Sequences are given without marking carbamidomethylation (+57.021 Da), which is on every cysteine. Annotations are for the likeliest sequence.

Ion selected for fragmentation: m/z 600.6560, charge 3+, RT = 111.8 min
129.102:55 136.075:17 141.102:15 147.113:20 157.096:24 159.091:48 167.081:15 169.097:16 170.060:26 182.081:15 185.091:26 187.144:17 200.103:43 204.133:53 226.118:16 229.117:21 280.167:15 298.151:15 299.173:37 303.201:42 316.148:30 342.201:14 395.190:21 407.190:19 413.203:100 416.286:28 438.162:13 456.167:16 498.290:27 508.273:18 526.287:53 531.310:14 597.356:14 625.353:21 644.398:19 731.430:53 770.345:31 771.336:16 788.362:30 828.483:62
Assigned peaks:
- 129.10: y1-H2O
- 141.10: int(AP-CO)
- 147.11: y1
- 157.10: int(VG)
- 159.09: immonium W
- 167.08: int(PS-H2O)
- 169.10: int(AP)
- 185.09: int(PS)
- 204.13: y2
- 229.12: int(LD)
- 298.15: b2-NH3
- 303.20: y3
- 316.15: int(SLD)
- 342.20: int(LDL)
- 413.20: int(PSLD)
- 416.29: y4
- 498.29: y10-NH3(2+)
- 526.29: int(PSLDL)
- 531.31: y5
- 625.35: int(PSLDLV)
- 644.40: y6
- 731.43: y7
- 770.35: b7-H2O
- 771.34: b7-NH3
- 788.36: b7
- 828.48: y8
Leading candidate: WKEGDATLAPSLDLVGK
Probability correct: 99%
Alternative assignments: nothing close
PTMs: none | Precursor error: -0.2 ppm | Intensity explained: 75% | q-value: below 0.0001 | Neutral mass: 1798.946 Da | Residues whose order the peaks leave open: W1-T7, L8-A9

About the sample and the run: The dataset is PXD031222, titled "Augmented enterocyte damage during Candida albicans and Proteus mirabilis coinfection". Species listed for the study: Candida albicans and Proteus mirabilis HI4320. Sample conditions: strain: HI4320; medium: KBM cell culture medium; treatment: none (unconditioned medium); time: 5 h. Digestion enzyme: trypsin. Data were collected on Q Exactive HF.